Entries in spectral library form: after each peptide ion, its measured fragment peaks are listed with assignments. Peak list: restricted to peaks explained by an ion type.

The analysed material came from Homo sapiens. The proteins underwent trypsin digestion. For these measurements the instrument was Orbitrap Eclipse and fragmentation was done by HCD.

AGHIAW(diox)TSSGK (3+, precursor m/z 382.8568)
668.318 / 8 <b6>
479.247 / 33 <y5>
450.247 / 40 <b5>
422.252 / 9 <a5>
379.210 / 39 <b4>
378.199 / 52 <y4>
360.188 / 5 <y4-H2O>
351.215 / 16 <a4>
308.173 / 8 <int(GHI)>
291.167 / 47 <y3>
266.125 / 73 <b3>
251.151 / 6 <int(HI)>
248.115 / 6 <b3-H2O>
223.156 / 7 <int(HI-CO)>
204.135 / 47 <y2>
195.088 / 20 <int(GH)>
186.124 / 12 <y2-H2O>
167.093 / 6 <int(GH-CO)>
147.113 / 39 <y1>
130.087 / 24 <y1-NH3>
129.103 / 59 <y1-H2O>
129.066 / 5 <b2>
110.072 / 39 <imm H>
86.097 / 100 <imm L/I>
84.082 / 55 <imm K-NH3>
Confidence: 90%

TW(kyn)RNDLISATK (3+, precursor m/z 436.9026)
790.385 / 45 <b6>
677.301 / 83 <b5>
660.275 / 9 <b5-NH3>
659.292 / 10 <b5-H2O>
604.327 / 17 <y10²⁺>
576.254 / 13 <int(W(kyn)RND)>
519.315 / 58 <y5>
509.289 / 17 <y9²⁺>
406.230 / 100 <y4>
388.220 / 11 <y4-H2O>
339.155 / 16 <b5²⁺>
330.149 / 10 <b5-H2O²⁺>
319.198 / 23 <y3>
301.188 / 10 <y3-H2O>
248.161 / 49 <y2>
230.150 / 16 <y2-H2O>
201.124 / 28 <int(IS)>
173.129 / 59 <int(IS-CO)>
159.077 / 13 <int(SA)>
147.113 / 52 <y1>
130.087 / 27 <y1-NH3>
129.103 / 85 <y1-H2O>
Confidence: 90%

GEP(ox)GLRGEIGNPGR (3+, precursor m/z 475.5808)
799.405 / 3 <y8>
626.326 / 10 <b6>
619.835 / 100 <y12²⁺>
613.344 / 4 <y6>
611.322 / 8 <y12-NH3²⁺>
610.830 / 2 <y12-H2O²⁺>
563.311 / 16 <y11²⁺>
554.801 / 2 <y11-NH3²⁺>
534.800 / 3 <y10²⁺>
500.259 / 13 <y5>
443.237 / 5 <y4>
413.559 / 43 <y12³⁺>
329.194 / 21 <y3>
313.667 / 7 <b6²⁺>
312.167 / 6 <y3-NH3>
232.141 / 2 <y2>
187.072 / 22 <b2>
175.119 / 7 <y1>
171.077 / 3 <int(P(ox)G)>
165.101 / 9 <y3²⁺>
159.077 / 36 <a2>
158.093 / 3 <y1-NH3>
155.082 / 2 <int(PG)>
143.082 / 2 <int(P(ox)G-CO)>
112.087 / 2 <imm R-NH3>
102.056 / 10 <imm E>
Confidence: 90%